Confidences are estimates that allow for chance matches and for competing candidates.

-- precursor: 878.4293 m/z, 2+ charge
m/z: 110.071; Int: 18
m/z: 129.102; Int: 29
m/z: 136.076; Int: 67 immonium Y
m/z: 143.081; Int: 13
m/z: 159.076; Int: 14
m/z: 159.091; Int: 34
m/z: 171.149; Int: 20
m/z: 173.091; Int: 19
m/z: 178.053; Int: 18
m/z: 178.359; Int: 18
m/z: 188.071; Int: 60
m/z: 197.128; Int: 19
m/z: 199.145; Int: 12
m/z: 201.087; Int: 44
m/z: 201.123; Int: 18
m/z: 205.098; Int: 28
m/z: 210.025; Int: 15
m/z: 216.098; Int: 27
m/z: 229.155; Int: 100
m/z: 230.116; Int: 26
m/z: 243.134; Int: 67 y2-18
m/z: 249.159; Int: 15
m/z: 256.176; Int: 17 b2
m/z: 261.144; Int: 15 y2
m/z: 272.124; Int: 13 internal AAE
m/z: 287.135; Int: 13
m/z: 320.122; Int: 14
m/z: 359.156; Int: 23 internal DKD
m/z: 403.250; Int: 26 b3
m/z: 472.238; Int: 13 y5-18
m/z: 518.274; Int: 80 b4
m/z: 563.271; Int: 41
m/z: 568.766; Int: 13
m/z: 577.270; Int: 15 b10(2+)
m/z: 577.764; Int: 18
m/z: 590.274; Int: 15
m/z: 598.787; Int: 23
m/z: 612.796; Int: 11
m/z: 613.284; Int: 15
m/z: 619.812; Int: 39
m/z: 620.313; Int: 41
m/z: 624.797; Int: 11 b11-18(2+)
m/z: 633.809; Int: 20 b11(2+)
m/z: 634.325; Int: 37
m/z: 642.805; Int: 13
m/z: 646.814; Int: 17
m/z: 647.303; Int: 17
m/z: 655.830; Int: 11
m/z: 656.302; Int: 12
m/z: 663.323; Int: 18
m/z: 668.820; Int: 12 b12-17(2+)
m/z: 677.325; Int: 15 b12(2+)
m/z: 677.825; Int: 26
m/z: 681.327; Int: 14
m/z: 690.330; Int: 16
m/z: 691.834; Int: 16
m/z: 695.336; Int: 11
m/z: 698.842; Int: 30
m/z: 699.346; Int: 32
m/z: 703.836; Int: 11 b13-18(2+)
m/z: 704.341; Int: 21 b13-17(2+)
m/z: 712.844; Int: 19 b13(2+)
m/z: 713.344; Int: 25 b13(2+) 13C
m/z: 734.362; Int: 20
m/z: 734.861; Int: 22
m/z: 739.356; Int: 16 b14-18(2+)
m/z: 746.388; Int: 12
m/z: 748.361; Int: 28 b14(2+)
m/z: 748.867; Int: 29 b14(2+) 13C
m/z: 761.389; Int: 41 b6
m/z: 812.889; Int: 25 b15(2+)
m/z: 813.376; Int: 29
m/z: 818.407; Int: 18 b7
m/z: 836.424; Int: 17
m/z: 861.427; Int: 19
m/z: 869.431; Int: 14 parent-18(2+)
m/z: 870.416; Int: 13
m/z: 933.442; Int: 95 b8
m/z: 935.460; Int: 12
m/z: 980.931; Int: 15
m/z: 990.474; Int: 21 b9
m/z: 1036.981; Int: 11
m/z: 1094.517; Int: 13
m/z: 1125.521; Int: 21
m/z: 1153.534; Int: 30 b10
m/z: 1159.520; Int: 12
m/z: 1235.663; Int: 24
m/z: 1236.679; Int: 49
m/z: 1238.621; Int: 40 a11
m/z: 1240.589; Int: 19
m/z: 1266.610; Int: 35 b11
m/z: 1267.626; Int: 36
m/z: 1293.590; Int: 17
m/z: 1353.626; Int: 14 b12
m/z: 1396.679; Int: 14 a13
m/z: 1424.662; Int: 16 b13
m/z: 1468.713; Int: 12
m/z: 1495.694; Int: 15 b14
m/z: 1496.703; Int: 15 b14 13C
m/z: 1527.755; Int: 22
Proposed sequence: RVFDKDGN[+0.9840]GYISAAEL - almost certain, 99%
Molecular formula: C77H118N20O27 | Precursor mass error: -2.0 ppm | Protein match: Calmodulin-1 (CALM1, P0DP23) | Protein positions: 91-106 | Taxon: Homo sapiens

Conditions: The material is from Homo sapiens. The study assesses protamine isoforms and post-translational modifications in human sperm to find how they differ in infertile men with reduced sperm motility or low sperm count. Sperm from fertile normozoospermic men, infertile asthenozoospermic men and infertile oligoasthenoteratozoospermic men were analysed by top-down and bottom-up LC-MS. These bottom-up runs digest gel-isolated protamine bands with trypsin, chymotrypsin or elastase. The sample: material: sperm; extract: acid-extracted protamines, gel bands of protamine 1 and 2. The proteins had been digested by chymotrypsin. The data come from Orbitrap Fusion Lumos.